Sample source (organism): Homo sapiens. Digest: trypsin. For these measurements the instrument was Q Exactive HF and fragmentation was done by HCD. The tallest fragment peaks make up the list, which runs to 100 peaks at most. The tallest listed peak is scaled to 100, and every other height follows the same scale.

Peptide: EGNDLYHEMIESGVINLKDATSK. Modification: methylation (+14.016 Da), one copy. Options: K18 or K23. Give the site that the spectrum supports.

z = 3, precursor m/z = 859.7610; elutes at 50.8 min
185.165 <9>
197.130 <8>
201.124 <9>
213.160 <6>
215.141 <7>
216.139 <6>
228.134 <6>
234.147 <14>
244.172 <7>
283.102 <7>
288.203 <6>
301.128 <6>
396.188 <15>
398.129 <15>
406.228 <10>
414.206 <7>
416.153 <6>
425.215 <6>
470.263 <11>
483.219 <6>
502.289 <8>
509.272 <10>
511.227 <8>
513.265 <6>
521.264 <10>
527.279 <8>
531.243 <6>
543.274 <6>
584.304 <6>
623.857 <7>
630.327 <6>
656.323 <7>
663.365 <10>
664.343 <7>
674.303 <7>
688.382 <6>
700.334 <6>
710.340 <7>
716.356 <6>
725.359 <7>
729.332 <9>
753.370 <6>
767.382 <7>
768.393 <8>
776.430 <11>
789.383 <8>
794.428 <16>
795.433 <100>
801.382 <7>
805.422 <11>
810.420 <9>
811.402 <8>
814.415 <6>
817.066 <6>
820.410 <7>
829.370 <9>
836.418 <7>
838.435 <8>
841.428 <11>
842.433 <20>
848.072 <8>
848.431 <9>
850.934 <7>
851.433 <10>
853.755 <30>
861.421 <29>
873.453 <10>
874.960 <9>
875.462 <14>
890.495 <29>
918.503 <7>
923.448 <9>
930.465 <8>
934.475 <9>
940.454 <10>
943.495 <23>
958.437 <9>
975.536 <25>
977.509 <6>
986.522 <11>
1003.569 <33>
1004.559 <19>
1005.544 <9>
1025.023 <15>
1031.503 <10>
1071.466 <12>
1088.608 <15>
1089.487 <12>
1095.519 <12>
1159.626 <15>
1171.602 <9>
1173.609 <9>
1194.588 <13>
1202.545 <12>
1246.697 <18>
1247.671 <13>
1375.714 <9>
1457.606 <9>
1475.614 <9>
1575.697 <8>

EGNDLYHEMIESGVINLK[+14.0157]DATSK, with K18 as the site. The modification must be on K18, not on K23, to fit y2 at 234.147, y4 at 406.228 and y5 at 521.264.

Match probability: 85%
Fragment assignments: y2 (234.147) | b3-H2O (283.102) | b4-H2O (398.129) | y4 (406.228) | y9²⁺ (502.289) | y5 (521.264) | y12²⁺ (623.857) | y6 (663.365) | y13²⁺ (688.382) | precursor-H2O³⁺ (853.755) | y8-NH3 (873.453) | y16²⁺ (874.960) | y16²⁺ iso1 (875.462) | y8 (890.495) | y17-H2O²⁺ (934.475) | y17²⁺ (943.495) | y9 (1003.569) | y18²⁺ (1025.023) | y12 (1246.697) | b13-H2O (1457.606) | b13 (1475.614)